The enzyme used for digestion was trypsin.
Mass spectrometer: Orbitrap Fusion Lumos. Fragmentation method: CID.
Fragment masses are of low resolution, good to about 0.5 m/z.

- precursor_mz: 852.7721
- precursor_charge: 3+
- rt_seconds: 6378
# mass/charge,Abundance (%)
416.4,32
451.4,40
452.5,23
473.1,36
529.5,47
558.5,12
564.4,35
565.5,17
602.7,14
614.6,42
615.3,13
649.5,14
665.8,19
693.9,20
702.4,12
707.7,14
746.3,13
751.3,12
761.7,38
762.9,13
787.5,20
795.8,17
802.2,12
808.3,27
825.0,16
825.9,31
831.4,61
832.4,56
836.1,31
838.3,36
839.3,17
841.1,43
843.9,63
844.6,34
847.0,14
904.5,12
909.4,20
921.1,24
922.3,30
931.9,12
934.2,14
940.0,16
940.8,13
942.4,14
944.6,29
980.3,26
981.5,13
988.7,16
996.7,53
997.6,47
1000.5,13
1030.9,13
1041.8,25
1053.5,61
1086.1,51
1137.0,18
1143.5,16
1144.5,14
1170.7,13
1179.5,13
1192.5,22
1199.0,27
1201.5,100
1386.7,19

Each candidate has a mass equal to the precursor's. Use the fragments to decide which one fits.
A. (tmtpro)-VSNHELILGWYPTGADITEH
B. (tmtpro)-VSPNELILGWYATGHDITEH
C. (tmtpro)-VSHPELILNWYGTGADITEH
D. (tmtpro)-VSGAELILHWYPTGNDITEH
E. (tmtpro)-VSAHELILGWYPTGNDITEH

It is B, (tmtpro)-VSPNELILGWYATGHDITEH. Counting the matched b and y ions gives 6 for A, 15 for B, 5 for C, 7 for D and 8 for E.

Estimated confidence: almost certain
Peaks accounted for: 693.9 is y12++; 702.4 is b4; 707.7 is b10++; 751.3 is y6; 808.3 is y7; 831.4 is b5; 847.0 is prec-H2O+++; 909.4 is y8; 944.6 is b6; 980.3 is y9; 981.5 is y9 iso1; 1086.1 is b17++; 1137.0 is b18++; 1143.5 is y10; 1144.5 is y10 iso1; 1170.7 is b8; 1201.5 is b19++; 1386.7 is y12